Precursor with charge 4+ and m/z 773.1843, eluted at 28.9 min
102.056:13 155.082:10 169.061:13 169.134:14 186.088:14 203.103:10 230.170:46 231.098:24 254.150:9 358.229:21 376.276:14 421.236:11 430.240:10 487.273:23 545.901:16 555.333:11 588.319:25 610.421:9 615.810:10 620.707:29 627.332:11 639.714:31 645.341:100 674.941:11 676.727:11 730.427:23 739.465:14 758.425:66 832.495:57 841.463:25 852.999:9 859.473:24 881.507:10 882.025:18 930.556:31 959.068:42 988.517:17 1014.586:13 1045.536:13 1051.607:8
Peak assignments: 376.276 = y1; 545.901 = y3++; 610.421 = y4++; 674.941 = y5++; 739.465 = y6++; 832.495 = y8++; 555.333 = y8+++; 882.025 = y9++; 930.556 = y10++; 620.707 = y10+++; 959.068 = y11++; 639.714 = y11+++; 1051.607 = y13++; 358.229 = b1; 487.273 = b2; 588.319 = b3; 645.341 = b4; 758.425 = b5; 859.473 = b6; 988.517 = b7; 1045.536 = b8; 1014.586 = y12-NH3++; 627.332 = b4-H2O; 841.463 = b6-H2O; 730.427 = a5; 155.082 = int. GP; 186.088 = int. GQ; 203.103 = int. ET-CO; 231.098 = int. ET; 254.150 = int. GPV; 102.056 = imm(E); 230.170 = intact tag
Putative IDs:
1. [+229.1629]-QETGITEGQGPVGEEEEK[+229.1629]K[+229.1629]K[+229.1629], 0.99
Molecular formula: C122[13C]16H229N29[15N]4O45; Matched intensity: 90%; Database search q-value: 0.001; Organism: Mus musculus; Neutral mass: 3088.708 Da

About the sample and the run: Species of origin: Mus musculus. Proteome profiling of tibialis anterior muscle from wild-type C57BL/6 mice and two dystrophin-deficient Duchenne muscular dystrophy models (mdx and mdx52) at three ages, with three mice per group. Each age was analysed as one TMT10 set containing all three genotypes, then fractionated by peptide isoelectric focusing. Sample conditions: strain: C57BL/6 background; material: tibialis anterior muscle; health: mixed: healthy and Duchenne muscular dystrophy models; time: 80 weeks of age; multiplexed genotypes: wild type, mdx, mdx52 (3 mice each); fraction: IEF fraction 51. Cleavage enzyme: trypsin. The measurements used Q Exactive as the mass spectrometer and HCD for fragmentation.